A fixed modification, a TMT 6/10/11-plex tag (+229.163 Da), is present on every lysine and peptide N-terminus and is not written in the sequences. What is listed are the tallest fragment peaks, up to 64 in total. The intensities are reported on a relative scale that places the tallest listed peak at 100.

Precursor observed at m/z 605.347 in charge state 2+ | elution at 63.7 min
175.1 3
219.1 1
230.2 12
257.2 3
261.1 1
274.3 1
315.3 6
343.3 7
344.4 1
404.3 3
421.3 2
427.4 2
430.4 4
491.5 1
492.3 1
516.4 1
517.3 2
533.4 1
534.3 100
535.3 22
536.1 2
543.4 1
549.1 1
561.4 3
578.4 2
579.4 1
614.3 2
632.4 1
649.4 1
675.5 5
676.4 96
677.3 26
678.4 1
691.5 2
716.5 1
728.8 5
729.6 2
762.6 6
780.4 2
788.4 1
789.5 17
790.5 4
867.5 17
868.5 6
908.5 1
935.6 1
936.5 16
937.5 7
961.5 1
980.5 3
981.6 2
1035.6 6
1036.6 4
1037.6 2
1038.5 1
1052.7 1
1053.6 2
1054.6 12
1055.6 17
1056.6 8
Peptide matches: {"ISMDIFVR": 0.99}
Elemental formula: C52[13C]4H93N12[15N]O14S | Calculated monoisotopic mass: 1208.6790 Da | Intensity explained: 76% | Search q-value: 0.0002 | Taxon: Homo sapiens | Neutral mass: 1208.679 Da
Assigned peaks:
- y4, 534.3
- b4, 676.4
- b4 13C, 677.3
- y4 13C, 535.3
- b5, 789.5
- y7, 867.5
- b6, 936.5
- b6 13C, 937.5
- b1, 343.3
- b7, 1035.6
- y7 13C, 868.5
- a1, 315.3
- b5 13C, 790.5
- b7 13C, 1036.6
- b2, 430.4
- b3, 561.4
- y3-NH3, 404.3
- y1, 175.1
- y2-NH3, 257.2
- y3, 421.3
- y4-NH3, 517.3

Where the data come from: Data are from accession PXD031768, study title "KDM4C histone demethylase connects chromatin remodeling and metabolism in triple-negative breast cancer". Source species: Homo sapiens. Sample details: extract: KDM4C chromatin immunoprecipitation (RIME). Digestion: trypsin. Spectra were acquired by CID fragmentation; the instrument was LTQ Orbitrap Velos. Fragments were measured at unit resolution, so match them within 0.5 m/z.